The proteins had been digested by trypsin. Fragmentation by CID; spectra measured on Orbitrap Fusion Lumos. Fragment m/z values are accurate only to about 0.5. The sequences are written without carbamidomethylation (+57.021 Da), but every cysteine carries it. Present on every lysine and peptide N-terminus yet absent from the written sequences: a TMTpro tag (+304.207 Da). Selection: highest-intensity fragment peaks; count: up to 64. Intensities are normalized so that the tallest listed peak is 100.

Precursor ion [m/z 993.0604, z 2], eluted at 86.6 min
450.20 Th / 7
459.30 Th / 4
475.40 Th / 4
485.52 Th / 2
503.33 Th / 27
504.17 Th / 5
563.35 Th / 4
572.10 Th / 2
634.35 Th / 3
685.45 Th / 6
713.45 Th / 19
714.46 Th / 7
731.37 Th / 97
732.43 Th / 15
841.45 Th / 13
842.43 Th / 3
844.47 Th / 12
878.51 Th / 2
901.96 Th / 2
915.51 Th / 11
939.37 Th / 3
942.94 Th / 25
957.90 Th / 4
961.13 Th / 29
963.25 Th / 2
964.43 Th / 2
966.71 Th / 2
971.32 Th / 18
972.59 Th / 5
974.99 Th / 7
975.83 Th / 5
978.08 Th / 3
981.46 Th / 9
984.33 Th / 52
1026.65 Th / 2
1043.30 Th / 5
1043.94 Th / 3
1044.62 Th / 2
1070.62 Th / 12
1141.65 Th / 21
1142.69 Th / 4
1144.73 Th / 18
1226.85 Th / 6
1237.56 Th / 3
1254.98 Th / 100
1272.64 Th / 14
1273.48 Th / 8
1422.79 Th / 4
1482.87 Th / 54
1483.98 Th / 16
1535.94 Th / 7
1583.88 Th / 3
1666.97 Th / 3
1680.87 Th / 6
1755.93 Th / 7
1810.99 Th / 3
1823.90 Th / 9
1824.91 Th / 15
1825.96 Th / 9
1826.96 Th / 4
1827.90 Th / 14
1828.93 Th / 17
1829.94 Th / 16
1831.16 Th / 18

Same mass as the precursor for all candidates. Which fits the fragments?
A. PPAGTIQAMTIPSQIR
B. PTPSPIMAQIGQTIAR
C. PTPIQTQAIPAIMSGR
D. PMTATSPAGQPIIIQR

Answer: C, PTPIQTQAIPAIMSGR. The counts of b and y ions that match are 8 for A, 5 for B, 22 for C and 3 for D.

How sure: 99%
Peak labels: y7 = 731.37, y14 = 1482.87, precursor-18^2 = 984.33, b2 = 503.33, b8 = 1141.65, b4 = 713.45, y11 = 1144.73, y14 isotope = 1483.98, y7 isotope = 732.43, y12 = 1272.64, b5 = 841.45, y8 = 844.47, b7 = 1070.62, y9 = 915.51, y12 isotope = 1273.48, b12 = 1535.94, y4 = 450.20, a4 = 685.45, b2 isotope = 504.17, a2 = 475.40, b8 isotope = 1142.69, y5 = 563.35, b11 = 1422.79, b13 = 1666.97, y15 = 1583.88, y6 = 634.35, b5 isotope = 842.43, b15 = 1810.99, y10-17 = 1026.65